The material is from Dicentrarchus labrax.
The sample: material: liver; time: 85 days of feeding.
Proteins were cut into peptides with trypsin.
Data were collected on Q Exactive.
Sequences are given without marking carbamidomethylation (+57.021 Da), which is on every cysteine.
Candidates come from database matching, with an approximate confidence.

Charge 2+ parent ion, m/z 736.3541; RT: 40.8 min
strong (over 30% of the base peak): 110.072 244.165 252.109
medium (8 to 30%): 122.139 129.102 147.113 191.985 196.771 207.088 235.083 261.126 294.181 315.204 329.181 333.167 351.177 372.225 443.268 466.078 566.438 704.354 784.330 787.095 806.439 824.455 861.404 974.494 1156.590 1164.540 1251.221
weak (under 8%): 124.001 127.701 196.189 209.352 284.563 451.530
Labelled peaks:
y1 +K	147.11
y2 +P	244.17
y3 +A	315.20
y4 +G	372.23
y8	861.40
y9 +I	974.49
b2 +HN	252.11
b3 +V	351.18
y1-H2O	129.10
b2-NH3	235.08
b3-H2O	333.17
b11-CH4SO	1164.54
parent-CH4SO^2+	704.35
internal-M[+15.9949]I	261.13
immonium H	110.07
Possible sequences:
  HNVM[+15.9949]ISSEWGAPK, 99%
PTMs: oxidation on M4
Mass error: +0.7 ppm
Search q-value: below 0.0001
Species: Dicentrarchus labrax
Residues whose order the peaks leave open: H1-N2, S6-W9